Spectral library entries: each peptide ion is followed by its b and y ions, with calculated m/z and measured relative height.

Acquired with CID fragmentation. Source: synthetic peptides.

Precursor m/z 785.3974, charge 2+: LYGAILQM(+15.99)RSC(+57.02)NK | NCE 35
Mz:1423.682, rel_int:16, annotation:b(12)
Mz:1309.639, rel_int:16, annotation:b(11)
Mz:1293.640, rel_int:17, annotation:y(11)
Mz:1236.619, rel_int:2, annotation:y(10)
Mz:1165.582, rel_int:26, annotation:y(9)
Mz:1149.609, rel_int:21, annotation:b(10)
Mz:1062.576, rel_int:21, annotation:b(9)
Mz:1052.498, rel_int:100, annotation:y(8)
Mz:939.414, rel_int:73, annotation:y(7)
Mz:906.475, rel_int:16, annotation:b(8)
Mz:811.355, rel_int:41, annotation:y(6)
Mz:759.440, rel_int:23, annotation:b(7)
Mz:728.855, rel_int:30, annotation:y(12)^2+
Mz:712.345, rel_int:36, annotation:b(12)^2+
Mz:664.320, rel_int:35, annotation:y(5)
Mz:655.323, rel_int:15, annotation:b(11)^2+
Mz:647.324, rel_int:86, annotation:y(11)^2+
Mz:631.381, rel_int:22, annotation:b(6)
Mz:618.813, rel_int:22, annotation:y(10)^2+
Mz:583.294, rel_int:36, annotation:y(9)^2+
Mz:575.308, rel_int:11, annotation:b(10)^2+
Mz:526.752, rel_int:13, annotation:y(8)^2+
Mz:518.297, rel_int:43, annotation:b(5)
Mz:508.218, rel_int:26, annotation:y(4)
Mz:470.210, rel_int:5, annotation:y(7)^2+
Mz:421.186, rel_int:10, annotation:y(3)
Mz:406.181, rel_int:6, annotation:y(6)^2+
Mz:405.213, rel_int:39, annotation:b(4)
Mz:334.176, rel_int:30, annotation:b(3)
Mz:277.155, rel_int:13, annotation:b(2)
Mz:261.156, rel_int:12, annotation:y(2)

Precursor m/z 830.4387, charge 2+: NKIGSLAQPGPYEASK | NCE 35
Mz:1513.765, rel_int:2, annotation:b(15)
Mz:1426.733, rel_int:5, annotation:b(14)
Mz:1417.732, rel_int:22, annotation:y(14)
Mz:1355.695, rel_int:6, annotation:b(13)
Mz:1304.648, rel_int:42, annotation:y(13)
Mz:1247.627, rel_int:6, annotation:y(12)
Mz:1226.653, rel_int:3, annotation:b(12)
Mz:1160.595, rel_int:9, annotation:y(11)
Mz:1063.589, rel_int:1, annotation:b(11)
Mz:1047.510, rel_int:31, annotation:y(10)
Mz:976.473, rel_int:10, annotation:y(9)
Mz:966.537, rel_int:4, annotation:b(10)
Mz:909.515, rel_int:2, annotation:b(9)
Mz:848.415, rel_int:100, annotation:y(8)
Mz:812.462, rel_int:70, annotation:b(8)
Mz:773.417, rel_int:6, annotation:y(15)^2+
Mz:757.386, rel_int:2, annotation:b(15)^2+
Mz:751.362, rel_int:8, annotation:y(7)
Mz:713.870, rel_int:1, annotation:b(14)^2+
Mz:709.370, rel_int:2, annotation:y(14)^2+
Mz:694.341, rel_int:6, annotation:y(6)
Mz:684.404, rel_int:17, annotation:b(7)
Mz:678.351, rel_int:1, annotation:b(13)^2+
Mz:624.317, rel_int:1, annotation:y(12)^2+
Mz:613.367, rel_int:11, annotation:b(6)
Mz:597.288, rel_int:1, annotation:y(5)
Mz:532.298, rel_int:1, annotation:b(11)^2+
Mz:524.259, rel_int:1, annotation:y(10)^2+
Mz:500.283, rel_int:3, annotation:b(5)
Mz:455.261, rel_int:1, annotation:b(9)^2+
Mz:434.225, rel_int:2, annotation:y(4)
Mz:424.711, rel_int:1, annotation:y(8)^2+
Mz:413.251, rel_int:2, annotation:b(4)
Mz:356.229, rel_int:8, annotation:b(3)
Mz:305.182, rel_int:2, annotation:y(3)
Mz:243.145, rel_int:2, annotation:b(2)
Mz:234.145, rel_int:1, annotation:y(2)

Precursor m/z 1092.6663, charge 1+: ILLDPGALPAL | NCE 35
Mz:979.582, rel_int:1, annotation:y(10)
Mz:961.572, rel_int:13, annotation:b(10)
Mz:890.535, rel_int:2, annotation:b(9)
Mz:866.498, rel_int:2, annotation:y(9)
Mz:793.482, rel_int:100, annotation:b(8)
Mz:753.414, rel_int:5, annotation:y(8)
Mz:680.398, rel_int:28, annotation:b(7)
Mz:638.387, rel_int:28, annotation:y(7)
Mz:609.361, rel_int:1, annotation:b(6)
Mz:552.339, rel_int:1, annotation:b(5)
Mz:541.334, rel_int:1, annotation:y(6)
Mz:484.313, rel_int:1, annotation:y(5)
Mz:455.286, rel_int:1, annotation:b(4)
Mz:413.276, rel_int:2, annotation:y(4)
Mz:340.259, rel_int:1, annotation:b(3)
Mz:300.192, rel_int:1, annotation:y(3)

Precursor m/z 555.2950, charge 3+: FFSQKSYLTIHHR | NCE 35
Mz:1352.700, rel_int:1, annotation:b(11)
Mz:1215.641, rel_int:2, annotation:b(10)
Mz:1102.557, rel_int:3, annotation:b(9)
Mz:1026.548, rel_int:1, annotation:y(8)
Mz:1001.509, rel_int:3, annotation:b(8)
Mz:939.516, rel_int:1, annotation:y(7)
Mz:888.425, rel_int:3, annotation:b(7)
Mz:776.453, rel_int:3, annotation:y(6)
Mz:758.905, rel_int:14, annotation:y(12)^2+
Mz:745.383, rel_int:17, annotation:b(12)^2+
Mz:725.362, rel_int:1, annotation:b(6)
Mz:685.370, rel_int:100, annotation:y(11)^2+
Mz:676.854, rel_int:15, annotation:b(11)^2+
Mz:663.369, rel_int:16, annotation:y(5)
Mz:641.854, rel_int:3, annotation:y(10)^2+
Mz:638.330, rel_int:1, annotation:b(5)
Mz:577.825, rel_int:5, annotation:y(9)^2+
Mz:562.321, rel_int:8, annotation:y(4)
Mz:513.778, rel_int:9, annotation:y(8)^2+
Mz:510.235, rel_int:3, annotation:b(4)
Mz:470.262, rel_int:4, annotation:y(7)^2+
Mz:449.237, rel_int:27, annotation:y(3)
Mz:388.730, rel_int:5, annotation:y(6)^2+
Mz:382.176, rel_int:3, annotation:b(3)
Mz:332.188, rel_int:7, annotation:y(5)^2+
Mz:312.178, rel_int:12, annotation:y(2)
Mz:295.144, rel_int:9, annotation:b(2)
Mz:281.664, rel_int:3, annotation:y(4)^2+
Mz:225.122, rel_int:4, annotation:y(3)^2+
Mz:175.119, rel_int:5, annotation:y(1)

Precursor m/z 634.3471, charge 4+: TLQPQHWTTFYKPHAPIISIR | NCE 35
Mz:1531.769, rel_int:1, annotation:b(12)
Mz:1403.674, rel_int:3, annotation:b(11)
Mz:1294.763, rel_int:1, annotation:y(11)
Mz:1240.611, rel_int:1, annotation:b(10)
Mz:1180.631, rel_int:1, annotation:b(20)^2+
Mz:1160.621, rel_int:1, annotation:y(19)^2+
Mz:1131.700, rel_int:2, annotation:y(10)
Mz:1124.089, rel_int:1, annotation:b(19)^2+
Mz:1093.542, rel_int:2, annotation:b(9)
Mz:1080.573, rel_int:1, annotation:b(18)^2+
Mz:1024.031, rel_int:1, annotation:b(17)^2+
Mz:1003.605, rel_int:4, annotation:y(9)
Mz:992.495, rel_int:1, annotation:b(8)
Mz:967.489, rel_int:1, annotation:b(16)^2+
Mz:918.963, rel_int:38, annotation:b(15)^2+
Mz:906.552, rel_int:1, annotation:y(8)
Mz:891.447, rel_int:2, annotation:b(7)
Mz:883.444, rel_int:12, annotation:b(14)^2+
Mz:822.467, rel_int:9, annotation:y(14)^2+
Mz:814.915, rel_int:4, annotation:b(13)^2+
Mz:811.778, rel_int:8, annotation:y(20)^3+
Mz:787.423, rel_int:3, annotation:b(20)^3+
Mz:774.083, rel_int:76, annotation:y(19)^3+
Mz:771.943, rel_int:24, annotation:y(13)^2+
Mz:769.493, rel_int:92, annotation:y(7)
Mz:766.388, rel_int:3, annotation:b(12)^2+
Mz:749.729, rel_int:3, annotation:b(19)^3+
Mz:731.397, rel_int:100, annotation:y(18)^3+
Mz:721.419, rel_int:12, annotation:y(12)^2+
Mz:720.718, rel_int:4, annotation:b(18)^3+
Mz:705.368, rel_int:3, annotation:b(6)
Mz:702.341, rel_int:4, annotation:b(11)^2+
Mz:698.456, rel_int:20, annotation:y(6)
Mz:683.023, rel_int:5, annotation:b(17)^3+
Mz:647.885, rel_int:6, annotation:y(11)^2+
Mz:645.328, rel_int:2, annotation:b(16)^3+
Mz:612.978, rel_int:34, annotation:b(15)^3+
Mz:610.674, rel_int:7, annotation:y(15)^3+
Mz:601.403, rel_int:15, annotation:y(5)
Mz:589.298, rel_int:6, annotation:b(14)^3+
Mz:568.309, rel_int:3, annotation:b(5)
Mz:566.353, rel_int:5, annotation:y(10)^2+
Mz:548.647, rel_int:4, annotation:y(14)^3+
Mz:547.275, rel_int:6, annotation:b(9)^2+
Mz:543.612, rel_int:2, annotation:b(13)^3+
Mz:514.965, rel_int:5, annotation:y(13)^3+
Mz:511.261, rel_int:1, annotation:b(12)^3+
Mz:502.306, rel_int:6, annotation:y(9)^2+
Mz:496.751, rel_int:5, annotation:b(8)^2+
Mz:488.319, rel_int:20, annotation:y(4)
Mz:481.282, rel_int:3, annotation:y(12)^3+
Mz:446.227, rel_int:3, annotation:b(7)^2+
Mz:440.250, rel_int:1, annotation:b(4)
Mz:432.259, rel_int:1, annotation:y(11)^3+
Mz:385.250, rel_int:4, annotation:y(7)^2+
Mz:377.905, rel_int:1, annotation:y(10)^3+
Mz:375.235, rel_int:5, annotation:y(3)
Mz:353.188, rel_int:1, annotation:b(6)^2+
Mz:349.732, rel_int:43, annotation:y(6)^2+
Mz:343.198, rel_int:8, annotation:b(3)
Mz:335.206, rel_int:1, annotation:y(9)^3+
Mz:302.855, rel_int:1, annotation:y(8)^3+
Mz:301.205, rel_int:1, annotation:y(5)^2+
Mz:288.203, rel_int:2, annotation:y(2)
Mz:215.139, rel_int:15, annotation:b(2)
Mz:188.121, rel_int:2, annotation:y(3)^2+

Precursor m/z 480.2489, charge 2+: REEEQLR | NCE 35
Mz:803.389, rel_int:31, annotation:y(6)
Mz:785.379, rel_int:72, annotation:b(6)
Mz:674.347, rel_int:31, annotation:y(5)
Mz:672.295, rel_int:31, annotation:b(5)
Mz:545.304, rel_int:41, annotation:y(4)
Mz:544.236, rel_int:50, annotation:b(4)
Mz:416.262, rel_int:53, annotation:y(3)
Mz:415.194, rel_int:28, annotation:b(3)
Mz:402.198, rel_int:38, annotation:y(6)^2+
Mz:393.193, rel_int:1, annotation:b(6)^2+
Mz:288.203, rel_int:3, annotation:y(2)
Mz:286.151, rel_int:13, annotation:b(2)
Mz:273.156, rel_int:100, annotation:y(4)^2+
Mz:175.119, rel_int:41, annotation:y(1)